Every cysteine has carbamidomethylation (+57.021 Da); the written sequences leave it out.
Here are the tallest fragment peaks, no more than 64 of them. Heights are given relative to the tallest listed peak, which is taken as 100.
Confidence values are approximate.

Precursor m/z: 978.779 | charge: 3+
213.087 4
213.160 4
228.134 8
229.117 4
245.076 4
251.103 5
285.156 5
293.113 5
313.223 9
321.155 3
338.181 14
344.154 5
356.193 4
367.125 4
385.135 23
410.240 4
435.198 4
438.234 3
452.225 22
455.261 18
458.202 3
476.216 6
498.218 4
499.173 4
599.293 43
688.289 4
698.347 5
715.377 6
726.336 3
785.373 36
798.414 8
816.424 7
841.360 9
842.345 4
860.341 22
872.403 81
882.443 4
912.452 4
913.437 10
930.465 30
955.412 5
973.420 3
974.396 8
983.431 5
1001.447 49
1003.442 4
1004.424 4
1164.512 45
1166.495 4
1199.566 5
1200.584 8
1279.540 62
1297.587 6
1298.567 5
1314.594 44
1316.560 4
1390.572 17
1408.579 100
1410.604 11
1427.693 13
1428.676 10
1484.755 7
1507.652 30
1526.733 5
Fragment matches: 338.181 (y2); 452.225 (y3); 599.293 (y4); 785.373 (y5); 872.403 (y6); 1001.447 (y7); 1164.512 (y8); 1279.540 (y9); 1408.579 (y10); 1507.652 (y11); 228.134 (b3); 455.261 (b5); 715.377 (b7); 816.424 (b8); 930.465 (b9); 1199.566 (b12); 1314.594 (b13); 321.155 (y2-NH3); 435.198 (y3-NH3); 983.431 (y7-H2O); 1390.572 (y10-H2O); 438.234 (b5-NH3); 698.347 (b7-NH3); 798.414 (b8-H2O); 912.452 (b9-H2O); 913.437 (b9-NH3); 213.087 (int(PD)); 213.160 (int(LV)); 229.117 (int(DL)); 245.076 (int(ED)); 285.156 (int(GIN)); 293.113 (int(YE)); 356.193 (int(AGIN)); 385.135 (int(PDGD)); 476.216 (int(NPYT)); 498.218 (int(PDGDL)); 688.289 (int(PYTNPD))
Peptide call: VAGINPYTNPDGDLVEDYESWFNYR [very strong, 99%]
Modified residues: none; Chemical formula: C133H184N32O44; Monoisotopic mass: 2933.3144 Da; Bond coverage: 17 of 24; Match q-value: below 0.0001; Measured neutral mass: 2933.315 Da; Residues whose order the peaks leave open: V1-G3, I4-N5, P6-Y7, P10-G12, Y24-R25

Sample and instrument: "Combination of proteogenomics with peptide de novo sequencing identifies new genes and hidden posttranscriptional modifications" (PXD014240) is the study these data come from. Sample source (organism): Sordaria macrospora. Sample conditions: strain: R19027 (wild type); genotype: wild type; genome: PRJNA391581; material: mycelium; time: 7 days; medium: BMM liquid medium; method: trypsin digestion, pH 8. The protease here was trypsin.